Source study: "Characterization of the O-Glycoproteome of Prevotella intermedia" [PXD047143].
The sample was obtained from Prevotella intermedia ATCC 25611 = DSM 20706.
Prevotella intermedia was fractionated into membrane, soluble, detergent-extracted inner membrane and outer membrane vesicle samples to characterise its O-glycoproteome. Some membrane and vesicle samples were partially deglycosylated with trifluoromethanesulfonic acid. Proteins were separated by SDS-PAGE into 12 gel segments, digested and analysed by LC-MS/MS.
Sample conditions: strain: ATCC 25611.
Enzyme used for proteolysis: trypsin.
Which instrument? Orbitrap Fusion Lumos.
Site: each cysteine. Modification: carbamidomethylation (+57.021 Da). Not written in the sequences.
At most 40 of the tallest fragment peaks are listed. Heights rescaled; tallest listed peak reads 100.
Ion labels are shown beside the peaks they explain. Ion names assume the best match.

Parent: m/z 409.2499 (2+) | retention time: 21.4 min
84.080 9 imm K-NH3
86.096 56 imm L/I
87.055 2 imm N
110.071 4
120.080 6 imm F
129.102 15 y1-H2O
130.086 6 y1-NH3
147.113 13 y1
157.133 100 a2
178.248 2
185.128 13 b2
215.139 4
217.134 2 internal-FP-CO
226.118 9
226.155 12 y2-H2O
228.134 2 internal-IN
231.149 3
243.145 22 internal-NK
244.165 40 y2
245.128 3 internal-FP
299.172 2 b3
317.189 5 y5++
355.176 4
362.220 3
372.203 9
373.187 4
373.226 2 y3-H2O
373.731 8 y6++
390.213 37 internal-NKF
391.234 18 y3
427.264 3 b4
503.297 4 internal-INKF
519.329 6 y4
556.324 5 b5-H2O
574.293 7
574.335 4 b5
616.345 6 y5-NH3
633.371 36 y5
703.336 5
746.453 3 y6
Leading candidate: AINKFPK (0.99)
Molecular formula: C39H64N10O9
Monoisotopic mass: 816.4858 Da
Precursor error: -0.6 ppm
Intensity explained: 89%
Bonds covered: 6 of 6
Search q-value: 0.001
Precursor neutral mass: 816.485 Da
Termini: one end was not made by the enzyme
Order taken from the database: none